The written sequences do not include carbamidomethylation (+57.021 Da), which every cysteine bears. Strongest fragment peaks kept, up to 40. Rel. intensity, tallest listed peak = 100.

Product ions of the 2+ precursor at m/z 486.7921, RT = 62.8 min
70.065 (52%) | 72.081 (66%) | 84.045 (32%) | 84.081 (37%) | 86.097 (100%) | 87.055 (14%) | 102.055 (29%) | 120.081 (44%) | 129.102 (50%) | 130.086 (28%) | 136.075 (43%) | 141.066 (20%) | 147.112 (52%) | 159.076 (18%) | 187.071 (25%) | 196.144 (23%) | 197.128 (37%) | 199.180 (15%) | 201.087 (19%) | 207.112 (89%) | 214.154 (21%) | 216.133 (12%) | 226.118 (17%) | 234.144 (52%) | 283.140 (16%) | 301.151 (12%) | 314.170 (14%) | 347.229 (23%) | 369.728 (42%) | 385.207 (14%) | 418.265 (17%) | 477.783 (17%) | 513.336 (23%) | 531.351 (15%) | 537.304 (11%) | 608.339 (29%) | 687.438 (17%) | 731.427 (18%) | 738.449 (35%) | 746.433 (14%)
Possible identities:
1. GEVVQILSK	high, 95%
Formula: C43H77N11O14 | Theoretical neutral mass: 971.5651 Da | Error: +4.6 ppm | Intensity explained: 50% | Backbone bonds with an ion: 6 of 8 | Source protein: SH3 domain-containing protein (MEDL_41849, A0A8S3TC20) | Location: 67-75 | Residues whose order the peaks leave open: G1-E2, Q5-I6
Marked peaks: imm(V) 72.08, imm(E-H2O) 84.05, imm(K-NH3) 84.08, imm(L/I) 86.10, imm(E) 102.06, y1-H2O 129.10, y1-NH3 130.09, y1 147.11, a2 159.08, b2 187.07, y2-H2O 216.13, y2 234.14, y3 347.23, b4 385.21, prec-H2O 2+ 477.78, b6-H2O 608.34, y6 687.44

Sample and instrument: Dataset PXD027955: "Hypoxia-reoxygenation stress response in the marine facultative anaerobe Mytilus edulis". Origin (species): Mytilus edulis. Protein cleavage by trypsin. MS instrument: Q Exactive.